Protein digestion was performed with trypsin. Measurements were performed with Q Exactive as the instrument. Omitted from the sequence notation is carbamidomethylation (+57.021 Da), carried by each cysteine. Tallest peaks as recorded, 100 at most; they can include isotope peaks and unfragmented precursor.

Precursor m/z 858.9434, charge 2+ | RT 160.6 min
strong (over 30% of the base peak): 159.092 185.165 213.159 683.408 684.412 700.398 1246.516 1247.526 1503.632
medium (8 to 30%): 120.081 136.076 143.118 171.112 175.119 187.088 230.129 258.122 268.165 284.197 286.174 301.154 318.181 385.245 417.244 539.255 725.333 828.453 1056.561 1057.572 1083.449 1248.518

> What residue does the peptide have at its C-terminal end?
R, that is, arginine.

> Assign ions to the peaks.
175.12 y1 +R, 700.40 y6, 828.45 y7 +Q, 1056.56 y9 +LD, 171.11 b2 +AV, 318.18 b3 +F, 417.24 b4 +V, 143.12 a2, 120.08 F immonium, 1057.57 y9 isotope

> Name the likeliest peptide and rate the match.
AVFVDELDQPESVLR
Confidence: very high
Could also be: nothing close
Another precursor seems to contribute: LVAWYDNEWGYSGR (2+, m/z 858.39): 213.16 b2, 284.20 b3, 539.26 y5, 725.33 y6, 1083.45 y9, 1246.52 y10, 1503.63 y12